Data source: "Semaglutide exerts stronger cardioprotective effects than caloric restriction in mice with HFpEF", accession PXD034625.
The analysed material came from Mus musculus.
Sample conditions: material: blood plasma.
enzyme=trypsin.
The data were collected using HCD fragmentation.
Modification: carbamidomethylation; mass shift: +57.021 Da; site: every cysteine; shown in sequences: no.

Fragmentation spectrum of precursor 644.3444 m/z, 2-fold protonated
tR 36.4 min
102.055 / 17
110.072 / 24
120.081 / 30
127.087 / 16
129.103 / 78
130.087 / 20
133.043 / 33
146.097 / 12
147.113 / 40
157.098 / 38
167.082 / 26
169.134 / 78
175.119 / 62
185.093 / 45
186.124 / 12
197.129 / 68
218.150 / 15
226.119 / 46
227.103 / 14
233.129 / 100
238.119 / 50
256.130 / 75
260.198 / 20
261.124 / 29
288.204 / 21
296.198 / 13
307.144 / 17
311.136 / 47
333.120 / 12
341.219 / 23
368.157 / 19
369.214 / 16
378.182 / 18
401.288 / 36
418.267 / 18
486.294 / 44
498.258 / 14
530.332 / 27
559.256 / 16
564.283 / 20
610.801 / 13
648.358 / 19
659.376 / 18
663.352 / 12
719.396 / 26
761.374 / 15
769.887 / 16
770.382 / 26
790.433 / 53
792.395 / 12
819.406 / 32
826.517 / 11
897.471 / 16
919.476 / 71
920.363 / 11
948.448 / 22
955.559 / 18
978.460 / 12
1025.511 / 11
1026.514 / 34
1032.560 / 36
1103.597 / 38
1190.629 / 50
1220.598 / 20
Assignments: 147.11: y1 | 218.15: y2 | 418.27: y4 | 648.36: y6 | 719.40: y7 | 790.43: y8 | 919.48: y9 | 1032.56: y10 | 1103.60: y11 | 1190.63: y12 | 185.09: b2 | 256.13: b3 | 369.21: b4 | 498.26: b5 | 129.10: y1-H2O | 130.09: y1-NH3 | 167.08: b2-H2O | 238.12: b3-H2O | 157.10: a2 | 341.22: a4 | 102.06: imm E
Proposed sequence: PSALEAATESLAK [99%]
Calculated monoisotopic mass: 1286.6718 Da
Mass error: +1.9 ppm
Explained intensity: 40%
Source protein: Fetuin-B (Fetub, Q9QXC1)
Specificity: one end was not made by the enzyme
Order not shown by the fragments: T8-E9, S10-L11